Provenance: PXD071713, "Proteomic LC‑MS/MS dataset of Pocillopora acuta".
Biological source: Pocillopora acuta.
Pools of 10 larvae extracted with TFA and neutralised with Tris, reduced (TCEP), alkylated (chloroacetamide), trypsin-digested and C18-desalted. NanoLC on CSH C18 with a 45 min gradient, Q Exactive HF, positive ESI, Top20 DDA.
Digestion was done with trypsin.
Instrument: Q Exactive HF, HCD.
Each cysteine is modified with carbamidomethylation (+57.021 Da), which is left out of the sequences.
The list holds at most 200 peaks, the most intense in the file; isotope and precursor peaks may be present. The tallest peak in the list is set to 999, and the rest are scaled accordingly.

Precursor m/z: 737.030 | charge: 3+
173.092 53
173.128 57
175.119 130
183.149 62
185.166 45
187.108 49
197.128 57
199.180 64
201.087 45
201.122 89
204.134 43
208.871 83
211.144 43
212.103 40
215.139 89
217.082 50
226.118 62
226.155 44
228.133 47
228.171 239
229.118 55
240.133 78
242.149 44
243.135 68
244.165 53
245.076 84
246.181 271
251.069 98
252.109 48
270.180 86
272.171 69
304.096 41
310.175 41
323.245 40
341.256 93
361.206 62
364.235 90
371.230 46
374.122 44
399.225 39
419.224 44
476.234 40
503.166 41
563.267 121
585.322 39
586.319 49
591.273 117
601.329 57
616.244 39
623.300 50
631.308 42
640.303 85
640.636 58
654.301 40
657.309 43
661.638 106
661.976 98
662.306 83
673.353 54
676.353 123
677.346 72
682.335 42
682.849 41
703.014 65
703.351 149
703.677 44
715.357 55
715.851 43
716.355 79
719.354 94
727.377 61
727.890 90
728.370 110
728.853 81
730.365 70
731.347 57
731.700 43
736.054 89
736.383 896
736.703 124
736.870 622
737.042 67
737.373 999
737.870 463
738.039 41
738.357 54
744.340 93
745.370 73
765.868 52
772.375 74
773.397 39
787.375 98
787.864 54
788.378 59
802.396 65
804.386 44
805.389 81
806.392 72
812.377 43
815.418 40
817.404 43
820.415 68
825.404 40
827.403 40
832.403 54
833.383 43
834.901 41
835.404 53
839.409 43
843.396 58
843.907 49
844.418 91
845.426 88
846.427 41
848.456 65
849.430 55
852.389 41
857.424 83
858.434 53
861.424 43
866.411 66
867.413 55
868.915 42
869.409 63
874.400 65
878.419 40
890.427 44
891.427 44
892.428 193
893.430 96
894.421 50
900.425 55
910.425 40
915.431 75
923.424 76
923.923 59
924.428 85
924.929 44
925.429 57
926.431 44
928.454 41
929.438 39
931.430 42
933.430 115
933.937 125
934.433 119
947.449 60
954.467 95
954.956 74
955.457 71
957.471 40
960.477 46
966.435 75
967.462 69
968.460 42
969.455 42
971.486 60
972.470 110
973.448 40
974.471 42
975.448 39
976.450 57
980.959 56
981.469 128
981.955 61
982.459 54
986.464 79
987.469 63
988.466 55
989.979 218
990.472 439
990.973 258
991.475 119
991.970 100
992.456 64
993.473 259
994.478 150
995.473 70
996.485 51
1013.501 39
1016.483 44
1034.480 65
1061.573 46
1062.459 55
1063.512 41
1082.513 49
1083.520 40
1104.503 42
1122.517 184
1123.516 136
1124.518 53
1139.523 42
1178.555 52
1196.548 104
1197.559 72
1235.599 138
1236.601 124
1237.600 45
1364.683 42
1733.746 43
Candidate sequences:
1. IIHNFM(+15.99)IQGGDFTKGDGTGGK [90%]
Modifications: oxidation on M6
Molecular formula: C96H149N27O31S
Calculated mass: 2208.0634 Da
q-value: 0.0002
Precursor neutral mass: 2208.068 Da
Fragment annotation:
m/z 173.09: y4-NH3++
m/z 187.11: y2-NH3+
m/z 199.18: a2+
m/z 204.13: y2+
m/z 364.24: b3+
m/z 419.22: y5+
m/z 591.27: y7+
m/z 654.30: y14-NH3++
m/z 661.64: y19+++
m/z 661.98: y19+++ isotope
m/z 662.31: y19+++ 2nd isotope
m/z 719.35: y8+
m/z 731.35: prec-NH3+++
m/z 772.38: b6+
m/z 802.40: y9-H2O+
m/z 820.42: y9+
m/z 866.41: y17++
m/z 891.43: y18-CH4SO++
m/z 915.43: b17-H2O++
m/z 923.42: y18++
m/z 923.92: y18++ isotope
m/z 924.43: b17++
m/z 924.93: b17++ isotope
m/z 925.43: b17++ 2nd isotope
m/z 966.44: b18-NH3++
m/z 1082.51: y11+
m/z 1083.52: y11+ isotope
m/z 1122.52: y12-NH3+
m/z 1123.52: y12-NH3+ isotope
m/z 1124.52: y12-NH3+ 2nd isotope
m/z 1139.52: y12+
m/z 1178.56: y13-H2O+
m/z 1196.55: y13+
m/z 1197.56: y13+ isotope